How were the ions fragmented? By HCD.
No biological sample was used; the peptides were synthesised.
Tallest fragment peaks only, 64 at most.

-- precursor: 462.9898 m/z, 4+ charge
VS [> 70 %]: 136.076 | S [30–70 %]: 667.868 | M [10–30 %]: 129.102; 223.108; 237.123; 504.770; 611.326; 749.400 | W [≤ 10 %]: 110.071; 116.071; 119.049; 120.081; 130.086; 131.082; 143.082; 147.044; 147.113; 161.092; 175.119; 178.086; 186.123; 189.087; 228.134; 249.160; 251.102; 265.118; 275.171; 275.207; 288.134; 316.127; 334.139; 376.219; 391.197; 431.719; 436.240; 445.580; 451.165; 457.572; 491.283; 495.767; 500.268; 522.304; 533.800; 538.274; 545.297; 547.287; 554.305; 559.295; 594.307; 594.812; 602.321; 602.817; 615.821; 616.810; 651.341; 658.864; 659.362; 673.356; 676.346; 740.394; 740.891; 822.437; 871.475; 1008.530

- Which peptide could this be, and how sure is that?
  YSTYLNVHTRTHTGAK
Certainty: 0.99

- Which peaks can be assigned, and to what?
  110.07 imm(H), 129.10 y1-H2O, 130.09 y1-NH3, 136.08 imm(Y), 147.11 y1, 161.09 int ST-CO, 189.09 int ST, 223.11 a2, 228.13 int LN, 237.12 int TY-CO, 251.10 b2, 265.12 int TY, 275.17 y3, 334.14 b3-H2O, 376.22 y4, 391.20 int YLN, 436.24 y8++, 445.58 y12+++, 495.77 y9-H2O++, 504.77 y9++, 545.30 y10-H2O++, 554.31 y10++, 602.32 y11-H2O++, 602.82 y11-NH3++, 611.33 y11++, 658.86 y12-H2O++, 659.36 y12-H2O++ 13C, 667.87 y12++, 740.39 y13-H2O++, 740.89 y13-NH3++, 749.40 y13++, 871.48 y8, 1008.53 y9